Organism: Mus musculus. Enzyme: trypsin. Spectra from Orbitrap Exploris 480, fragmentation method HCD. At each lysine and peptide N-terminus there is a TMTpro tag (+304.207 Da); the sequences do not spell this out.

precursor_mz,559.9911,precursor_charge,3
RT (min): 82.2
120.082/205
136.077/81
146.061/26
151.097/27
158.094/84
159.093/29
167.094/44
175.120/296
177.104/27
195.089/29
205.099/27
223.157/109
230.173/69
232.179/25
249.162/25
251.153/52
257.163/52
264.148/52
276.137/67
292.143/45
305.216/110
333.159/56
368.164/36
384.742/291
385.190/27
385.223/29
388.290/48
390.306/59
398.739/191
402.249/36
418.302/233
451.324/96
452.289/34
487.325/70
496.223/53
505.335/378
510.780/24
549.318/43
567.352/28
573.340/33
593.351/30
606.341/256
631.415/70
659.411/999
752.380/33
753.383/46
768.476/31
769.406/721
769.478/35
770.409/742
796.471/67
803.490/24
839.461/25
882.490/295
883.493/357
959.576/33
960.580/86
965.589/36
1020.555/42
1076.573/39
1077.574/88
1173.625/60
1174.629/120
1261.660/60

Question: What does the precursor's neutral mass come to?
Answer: 1676.951 Da, which is the difference m/z − 1.00728 multiplied by 3.

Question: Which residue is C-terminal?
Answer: R, that is, arginine.

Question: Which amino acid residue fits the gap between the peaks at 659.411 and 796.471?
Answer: Delta = 137.060; match: histidine (H) (residue mass 137.059).

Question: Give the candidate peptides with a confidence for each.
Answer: LSPGHIYGFQVR, probability 0.99

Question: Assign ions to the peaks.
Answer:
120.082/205 [Imm-F]
136.077/81 [Imm-Y]
146.061/26 [unknown]
151.097/27 [unknown]
158.094/84 [y1-NH3]
159.093/29 [unknown]
167.094/44 [int. GH-CO]
175.120/296 [y1]
177.104/27 [int. GF-CO]
195.089/29 [int. GH]
205.099/27 [int. GF]
223.157/109 [int. HI-CO]
230.173/69 [unknown]
232.179/25 [unknown]
249.162/25 [unknown]
251.153/52 [int. HI]
257.163/52 [y2-NH3]
264.148/52 [unknown]
276.137/67 [int. FQ]
292.143/45 [int. PGH]
305.216/110 [cleaved tag]
333.159/56 [int. GFQ]
368.164/36 [int. YGF]
384.742/291 [unknown]
385.190/27 [unknown]
385.223/29 [y3-NH3]
388.290/48 [unknown]
390.306/59 [a1]
398.739/191 [b5++]
402.249/36 [y3]
418.302/233 [b1]
451.324/96 [unknown]
452.289/34 [unknown]
487.325/70 [b2-H2O]
496.223/53 [int. YGFQ]
505.335/378 [b2]
510.780/24 [unknown]
549.318/43 [y4]
567.352/28 [unknown]
573.340/33 [unknown]
593.351/30 [unknown]
606.341/256 [y5]
631.415/70 [a4]
659.411/999 [b4]
752.380/33 [y6-NH3]
753.383/46 [unknown]
768.476/31 [a5]
769.406/721 [y6]
769.478/35 [unknown]
770.409/742 [unknown]
796.471/67 [b5]
803.490/24 [unknown]
839.461/25 [unknown]
882.490/295 [y7]
883.493/357 [unknown]
959.576/33 [unknown]
960.580/86 [unknown]
965.589/36 [unknown]
1020.555/42 [unknown]
1076.573/39 [y9]
1077.574/88 [unknown]
1173.625/60 [y10]
1174.629/120 [unknown]
1261.660/60 [unknown]

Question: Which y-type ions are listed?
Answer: y1, y3, y4, y5, y6, y7, y9 and y10.

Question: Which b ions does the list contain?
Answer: b1, b2, b4 and b5.

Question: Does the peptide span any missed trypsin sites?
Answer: Zero.